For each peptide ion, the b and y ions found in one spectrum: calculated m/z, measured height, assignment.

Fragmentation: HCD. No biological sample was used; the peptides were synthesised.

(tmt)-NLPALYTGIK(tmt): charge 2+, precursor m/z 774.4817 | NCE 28
344.21; 37 <b1+>
376.28; 27 <y1+>
457.30; 100 <b2+>
489.36; 5 <y2+>
546.38; 12 <y3+>
554.35; 2 <b3+>
602.88; 4 <y9++>
625.39; 11 <b4+>
647.43; 18 <y4+>
738.47; 17 <b5+>
810.49; 20 <y5+>
901.53; 10 <b6+>
923.58; 6 <y6+>
994.61; 3 <y7+>
1002.58; 5 <b7+>
1059.60; 3 <b8+>
1091.67; 58 <y8+>
1172.69; 5 <b9+>
1204.75; 6 <y9+>

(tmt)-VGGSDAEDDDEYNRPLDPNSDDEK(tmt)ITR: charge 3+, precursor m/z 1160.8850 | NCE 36
175.12; 5 <y1+>
276.17; 2 <y2+>
329.24; 13 <b1+>
386.26; 3 <b2+>
438.28; 2 <y5++>
443.28; 3 <b3+>
495.79; 1 <y6++>
530.31; 2 <b4+>
645.34; 22 <b5+>
702.37; 15 <y10++>
716.38; 3 <b6+>
746.51; 6 <y4+>
816.43; 1 <y12++>
845.42; 5 <b7+>
864.95; 2 <y13++>
875.55; 20 <y5+>
876.88; 9 <b14++>
943.00; 1 <y14++>
960.45; 11 <b8+>
981.95; 2 <b16++>
990.58; 13 <y6+>
1039.46; 100 <b17++>
1075.47; 12 <b9+>
1081.56; 4 <y16++>
1146.08; 11 <y17++>
1190.50; 15 <b10+>
1192.64; 1 <y8+>
1203.59; 8 <y18++>
1246.04; 5 <b21++>
1261.10; 5 <y19++>
1303.55; 5 <b22++>
1318.62; 2 <y20++>
1319.54; 5 <b11+>
1403.73; 68 <y10+>
1418.66; 4 <y22++>
1576.71; 2 <y26++>
1596.65; 1 <b13+>
1728.90; 2 <y13+>

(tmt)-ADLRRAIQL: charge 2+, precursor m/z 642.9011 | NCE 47
132.10; 7 <y1+>
260.16; 7 <y2+>
301.21; 21 <b1+>
343.21; 5 <b4++>
378.75; 25 <y6++>
416.23; 100 <b2+>
421.26; 8 <b5++>
435.29; 17 <y7++>
456.78; 5 <b6++>
513.32; 7 <b7++>
529.32; 20 <b3+>
577.35; 7 <b8++>
600.38; 15 <y5+>
685.42; 8 <b4+>
756.48; 11 <y6+>
841.52; 2 <b5+>
869.57; 11 <y7+>

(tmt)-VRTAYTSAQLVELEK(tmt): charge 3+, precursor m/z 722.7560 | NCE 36
243.17; 4 <b2++>
293.70; 3 <b3++>
376.28; 91 <y1+>
410.75; 8 <b5++>
461.27; 18 <b6++>
485.34; 5 <b2+>
504.79; 58 <b7++>
505.32; 71 <y2+>
540.31; 45 <b8++>
604.34; 100 <b9++>
618.40; 49 <y3+>
657.42; 4 <b4+>
660.88; 12 <b10++>
710.41; 2 <b11++>

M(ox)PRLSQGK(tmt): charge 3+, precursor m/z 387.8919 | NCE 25
188.64; 3 <y1++>
201.10; 6 <b3++>
217.15; 7 <y2++>
257.64; 4 <b4++>
281.18; 2 <y3++>
301.16; 7 <b5++>
376.28; 25 <y1+>
393.70; 1 <b7++>
401.20; 4 <b3+>
433.30; 100 <y2+>
459.29; 6 <y6++>
507.82; 42 <y7++>
514.28; 6 <b4+>
561.36; 10 <y3+>
601.31; 20 <b5+>
648.39; 4 <y4+>
729.37; 2 <b6+>